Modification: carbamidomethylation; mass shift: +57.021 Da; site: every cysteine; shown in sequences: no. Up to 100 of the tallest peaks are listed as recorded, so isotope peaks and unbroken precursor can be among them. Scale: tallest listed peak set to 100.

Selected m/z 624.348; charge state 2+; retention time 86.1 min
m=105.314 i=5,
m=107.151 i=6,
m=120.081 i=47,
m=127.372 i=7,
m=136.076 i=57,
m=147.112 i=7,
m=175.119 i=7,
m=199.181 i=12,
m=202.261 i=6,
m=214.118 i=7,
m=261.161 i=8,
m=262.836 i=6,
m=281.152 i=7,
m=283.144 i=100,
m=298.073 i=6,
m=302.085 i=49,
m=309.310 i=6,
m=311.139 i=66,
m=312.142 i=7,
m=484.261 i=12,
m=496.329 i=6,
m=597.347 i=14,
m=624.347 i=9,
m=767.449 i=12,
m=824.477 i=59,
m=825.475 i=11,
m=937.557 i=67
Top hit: YFLGGLLTHAR [confident]
Modified residues: none
Matched intensity: 79%
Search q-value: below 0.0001
Measured neutral mass: 1246.681 Da
Peak annotations: 175.12 is y1, 484.26 is y4, 597.35 is y5, 767.45 is y7, 824.48 is y8, 937.56 is y9, 311.14 is b2, 283.14 is a2, 624.35 is precursor^2, 261.16 is internal FL, 120.08 is imm(F), 136.08 is imm(Y), 312.14 is b2 iso1, 825.48 is y8 iso1

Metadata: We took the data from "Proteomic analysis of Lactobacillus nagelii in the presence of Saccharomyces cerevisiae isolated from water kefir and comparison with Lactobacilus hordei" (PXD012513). The sample: organism: Liquorilactobacillus hordei; strain: TMW 1.1822; material: whole culture cells; treatment: none (single culture); time: 10 hour; medium: water kefir medium. Enzyme: trypsin. Recorded with HCD fragmentation (instrument: Q Exactive HF).